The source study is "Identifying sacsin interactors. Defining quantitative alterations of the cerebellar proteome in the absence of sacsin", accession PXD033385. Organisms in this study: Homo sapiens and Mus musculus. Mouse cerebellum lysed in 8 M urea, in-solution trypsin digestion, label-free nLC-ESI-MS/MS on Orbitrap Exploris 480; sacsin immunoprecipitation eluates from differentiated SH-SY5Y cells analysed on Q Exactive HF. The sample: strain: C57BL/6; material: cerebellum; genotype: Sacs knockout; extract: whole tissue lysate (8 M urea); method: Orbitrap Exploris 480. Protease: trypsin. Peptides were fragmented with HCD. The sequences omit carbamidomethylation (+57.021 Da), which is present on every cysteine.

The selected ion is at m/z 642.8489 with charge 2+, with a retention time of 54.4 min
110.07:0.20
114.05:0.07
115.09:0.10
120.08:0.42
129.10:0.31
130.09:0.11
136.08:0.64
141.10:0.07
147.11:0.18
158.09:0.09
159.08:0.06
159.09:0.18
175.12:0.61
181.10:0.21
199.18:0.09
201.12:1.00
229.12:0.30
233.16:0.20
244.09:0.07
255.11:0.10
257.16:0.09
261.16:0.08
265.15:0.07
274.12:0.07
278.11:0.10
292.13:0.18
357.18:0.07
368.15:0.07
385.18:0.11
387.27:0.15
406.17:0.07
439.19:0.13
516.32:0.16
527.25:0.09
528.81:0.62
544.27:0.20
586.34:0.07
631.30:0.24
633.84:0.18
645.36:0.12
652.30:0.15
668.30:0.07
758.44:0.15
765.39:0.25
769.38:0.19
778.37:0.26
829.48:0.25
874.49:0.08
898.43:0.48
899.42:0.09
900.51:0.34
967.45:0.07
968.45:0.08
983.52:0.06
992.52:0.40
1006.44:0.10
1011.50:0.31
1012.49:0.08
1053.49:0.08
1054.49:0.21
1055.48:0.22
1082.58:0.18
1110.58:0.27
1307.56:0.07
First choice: [Acetyl]-ADRAALEELVR (confident)
Elemental formula: C54H93N17O19 | Calculated monoisotopic mass: 1283.6834 Da | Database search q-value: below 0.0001 | Protein's organism: Mus musculus | Precursor neutral mass: 1283.683 Da
Identified fragments:
175.12: y1+
387.27: y3+
516.32: y4+
645.36: y5+
758.44: y6+
829.48: y7+
900.51: y8+
528.81: y9++
114.05: b1+
385.18: b3+
527.25: b5+
769.38: b7+
898.43: b8+
1011.50: b9+
1110.58: b10+
158.09: y1-NH3+
257.16: y2-NH3+
368.15: b3-NH3+
439.19: b4-NH3+
983.52: a9+
1082.58: a10+
633.84: parent-H2O++